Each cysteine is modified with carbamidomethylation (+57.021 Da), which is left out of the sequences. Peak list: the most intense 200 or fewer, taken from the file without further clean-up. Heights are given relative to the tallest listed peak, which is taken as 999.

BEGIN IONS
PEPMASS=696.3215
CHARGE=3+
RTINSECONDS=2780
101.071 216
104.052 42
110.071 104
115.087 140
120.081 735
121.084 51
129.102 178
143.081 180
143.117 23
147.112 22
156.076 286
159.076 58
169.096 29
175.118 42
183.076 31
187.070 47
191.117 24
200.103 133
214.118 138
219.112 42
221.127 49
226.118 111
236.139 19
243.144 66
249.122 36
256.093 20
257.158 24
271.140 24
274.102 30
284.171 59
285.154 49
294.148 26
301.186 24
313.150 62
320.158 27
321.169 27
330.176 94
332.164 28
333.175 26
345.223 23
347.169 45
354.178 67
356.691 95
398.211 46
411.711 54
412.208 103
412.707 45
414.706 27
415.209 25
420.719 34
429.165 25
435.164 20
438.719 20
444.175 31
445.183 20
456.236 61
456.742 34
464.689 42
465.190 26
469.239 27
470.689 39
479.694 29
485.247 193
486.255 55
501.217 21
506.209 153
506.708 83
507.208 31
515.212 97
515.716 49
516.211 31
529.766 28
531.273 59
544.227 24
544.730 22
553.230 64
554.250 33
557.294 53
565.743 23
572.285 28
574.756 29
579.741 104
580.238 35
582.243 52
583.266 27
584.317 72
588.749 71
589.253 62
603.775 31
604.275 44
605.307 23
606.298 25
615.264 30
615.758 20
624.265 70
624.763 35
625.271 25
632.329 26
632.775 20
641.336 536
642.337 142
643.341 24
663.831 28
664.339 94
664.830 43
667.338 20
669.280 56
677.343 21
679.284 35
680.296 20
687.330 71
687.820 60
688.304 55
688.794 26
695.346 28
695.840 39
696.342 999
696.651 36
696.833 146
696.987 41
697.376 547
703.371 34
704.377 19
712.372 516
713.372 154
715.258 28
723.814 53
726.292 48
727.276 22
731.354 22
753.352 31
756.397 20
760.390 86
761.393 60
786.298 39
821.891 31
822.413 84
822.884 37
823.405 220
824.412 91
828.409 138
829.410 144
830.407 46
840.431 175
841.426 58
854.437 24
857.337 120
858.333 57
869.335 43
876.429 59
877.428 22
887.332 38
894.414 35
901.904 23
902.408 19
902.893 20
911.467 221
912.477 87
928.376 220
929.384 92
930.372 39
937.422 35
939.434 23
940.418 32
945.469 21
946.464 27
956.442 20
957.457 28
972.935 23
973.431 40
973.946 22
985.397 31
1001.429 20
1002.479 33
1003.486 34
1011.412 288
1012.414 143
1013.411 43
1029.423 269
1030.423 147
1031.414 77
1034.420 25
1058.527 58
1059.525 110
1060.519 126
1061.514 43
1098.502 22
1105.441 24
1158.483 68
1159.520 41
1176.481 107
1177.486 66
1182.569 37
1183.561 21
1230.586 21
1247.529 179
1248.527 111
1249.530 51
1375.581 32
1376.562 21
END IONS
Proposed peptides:
- AAAACHSGMATFAQAGVSNKH (confidence 99%)
Molecular formula: C86H135N29O28S2
Monoisotopic mass: 2085.9473 Da
Mass error: -2.2 ppm
Intensity explained: 61%
Neutral mass: 2085.943 Da
Order not fixed by the main ion series: none
Peak identities: 101.071 Imm-Q, 104.052 Imm-M, 110.071 Imm-H, 115.087 a2, 120.081 Imm-F, 121.084 Imm-F+i, 143.081 b2, 156.076 y1, 191.117 internal-FA-CO, 200.103 internal-AQ, 214.118 b3, 219.112 internal-FA, 221.127 internal-TF-CO, 243.144 internal-NK, 249.122 internal-TF, 257.158 a4, 271.140 internal-AQA, 284.171 y2, 285.154 b4, 320.158 internal-ATF, 321.169 y6²⁺, 330.176 internal-SNK, 347.169 internal-FAQ, 356.691 y7²⁺, 398.211 y3, 411.711 y8-H2O²⁺, 412.208 y8-NH3²⁺, 412.707 y8-NH3²⁺+i, 420.719 y8²⁺, 456.236 y9²⁺, 456.742 y9²⁺+i, 464.689 b10²⁺, 465.190 b10²⁺+i, 485.247 y4, 486.255 y4+i, 506.209 b11-H2O²⁺, 506.708 b11-H2O²⁺+i, 507.208 b11-H2O²⁺+2i, 515.212 b11²⁺, 515.716 b11²⁺+i, 529.766 y10²⁺, 554.250 a6, 579.741 b12-H2O²⁺, 580.238 b12-H2O²⁺+i, 582.243 b6, 584.317 y5, 588.749 b12²⁺, 589.253 b12²⁺+i, 615.264 b13-H2O²⁺, 624.265 b13²⁺, 624.763 b13²⁺+i, 641.336 y6, 642.337 y6+i, 643.341 y6+2i, 669.280 b7, 679.284 b14-H2O²⁺, 688.304 b14²⁺, 712.372 y7, 713.372 y7+i, 723.814 b15²⁺, 726.292 b8, 753.352 y15²⁺, 821.891 y16²⁺, 822.413 y8-H2O, 823.405 y8-NH3, 824.412 y8-NH3+i, 840.431 y8, 857.337 b9, 858.333 b9+i, 901.904 y17²⁺, 902.408 y17²⁺+i, 911.467 y9, 912.477 y9+i, 928.376 b10, 929.384 b10+i, 937.422 y18²⁺, 972.935 y19²⁺, 973.431 y19²⁺+i, 1001.429 a11, 1011.412 b11-H2O, 1012.414 b11-H2O+i, 1013.411 b11-H2O+2i, 1029.423 b11, 1030.423 b11+i, 1058.527 y10, 1158.483 b12-H2O, 1176.481 b12, 1177.486 b12+i, 1247.529 b13, 1248.527 b13+i, 1249.530 b13+2i, 1375.581 b14
Probably mixed in: LAM[+15.9949]GGGQGGSVDAVR, charge 2, m/z 695.84; its peaks: 175.118 y1, 332.164 b3, 345.223 y3, 703.371 y7, 760.390 y8, 945.469 y10

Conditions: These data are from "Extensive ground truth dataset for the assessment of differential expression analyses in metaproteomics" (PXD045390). Peptides were generated by digestion with trypsin. The fragmentation method was HCD, and the measurements were made on Orbitrap Exploris 480.